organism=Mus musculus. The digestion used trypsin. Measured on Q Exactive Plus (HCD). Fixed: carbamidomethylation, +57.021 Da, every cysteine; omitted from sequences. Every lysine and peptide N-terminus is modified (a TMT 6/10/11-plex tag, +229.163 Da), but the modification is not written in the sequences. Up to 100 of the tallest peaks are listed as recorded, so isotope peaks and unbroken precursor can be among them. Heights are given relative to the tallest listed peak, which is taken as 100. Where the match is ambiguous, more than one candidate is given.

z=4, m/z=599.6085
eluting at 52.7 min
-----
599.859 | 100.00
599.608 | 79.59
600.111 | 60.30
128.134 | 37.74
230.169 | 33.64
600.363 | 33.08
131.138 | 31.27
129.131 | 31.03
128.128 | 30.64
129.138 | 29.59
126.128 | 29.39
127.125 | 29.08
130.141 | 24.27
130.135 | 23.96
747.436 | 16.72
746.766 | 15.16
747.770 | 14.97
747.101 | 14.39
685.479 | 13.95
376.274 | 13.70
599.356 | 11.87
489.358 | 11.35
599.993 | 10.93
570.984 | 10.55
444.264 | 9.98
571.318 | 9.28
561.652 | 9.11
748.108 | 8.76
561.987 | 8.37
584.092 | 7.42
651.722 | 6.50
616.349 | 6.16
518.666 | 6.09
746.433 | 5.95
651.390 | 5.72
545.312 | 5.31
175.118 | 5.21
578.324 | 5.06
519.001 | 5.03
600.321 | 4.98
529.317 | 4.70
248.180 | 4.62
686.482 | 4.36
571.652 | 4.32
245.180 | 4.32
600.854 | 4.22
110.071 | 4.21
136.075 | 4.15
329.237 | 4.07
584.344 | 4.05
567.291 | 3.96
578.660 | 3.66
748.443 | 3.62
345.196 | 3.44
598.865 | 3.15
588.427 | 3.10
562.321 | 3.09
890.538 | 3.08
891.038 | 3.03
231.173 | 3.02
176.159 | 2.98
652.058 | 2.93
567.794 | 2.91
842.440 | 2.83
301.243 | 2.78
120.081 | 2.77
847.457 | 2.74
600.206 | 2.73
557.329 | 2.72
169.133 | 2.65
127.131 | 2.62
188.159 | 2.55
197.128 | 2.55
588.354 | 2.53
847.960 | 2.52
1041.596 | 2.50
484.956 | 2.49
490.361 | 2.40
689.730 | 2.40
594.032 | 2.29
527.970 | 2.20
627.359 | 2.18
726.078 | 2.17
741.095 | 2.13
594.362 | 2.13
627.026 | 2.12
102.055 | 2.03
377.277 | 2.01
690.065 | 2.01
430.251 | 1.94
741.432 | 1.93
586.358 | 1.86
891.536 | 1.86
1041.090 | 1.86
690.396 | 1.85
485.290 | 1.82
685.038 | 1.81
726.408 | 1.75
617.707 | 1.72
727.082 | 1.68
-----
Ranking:
  VDTAPEKPREEPVLK: confident
Intensity explained: 76% | Bonds covered: 11 of 14 | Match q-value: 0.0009 | Protein match: Histone-lysine N-methyltransferase NSD3 (Nsd3, Q6P2L6) | Protein positions: 231-245 | Neutral mass: 2394.405 Da
Peaks accounted for:
| m/z | ion |
|---|---|
| 102.06 | imm. E |
| 126.13 | reporter ion |
| 127.13 | reporter ion |
| 127.13 | reporter ion |
| 128.13 | reporter ion |
| 128.13 | reporter ion |
| 129.13 | reporter ion |
| 129.14 | reporter ion |
| 130.14 | reporter ion |
| 130.14 | reporter ion |
| 131.14 | reporter ion |
| 230.17 | intact tag |
| 231.17 | intact tag isotope |
| 245.18 | y2++ |
| 301.24 | a1+ |
| 329.24 | b1+ |
| 376.27 | y1+ |
| 377.28 | y1+ isotope |
| 444.26 | b2+ |
| 484.96 | b9+++ |
| 485.29 | b9+++ isotope |
| 489.36 | y2+ |
| 490.36 | y2+ isotope |
| 518.67 | y9+++ |
| 519.00 | y9+++ isotope |
| 527.97 | b10+++ |
| 545.31 | b3+ |
| 570.98 | b11+++ |
| 571.32 | b11+++ isotope |
| 571.65 | b11+++ 2nd isotope |
| 588.35 | a4+ |
| 588.43 | y3+ |
| 594.03 | y11+++ |
| 594.36 | y11+++ isotope |
| 599.61 | precursor++++ |
| 599.86 | precursor++++ isotope |
| 600.11 | precursor++++ 2nd isotope |
| 600.36 | precursor++++ 3rd isotope |
| 616.35 | b4+ |
| 617.71 | y12+++ |
| 651.39 | y13+++ |
| 651.72 | y13+++ isotope |
| 652.06 | y13+++ 2nd isotope |
| 685.48 | y4+ |
| 686.48 | y4+ isotope |
| 689.73 | y14+++ |
| 690.07 | y14+++ isotope |
| 690.40 | y14+++ 2nd isotope |
| 842.44 | b6+ |
| 847.46 | b11-NH3++ |
| 847.96 | b11-NH3++ isotope |
| 890.54 | y11++ |
| 891.04 | y11++ isotope |
| 891.54 | y11++ 2nd isotope |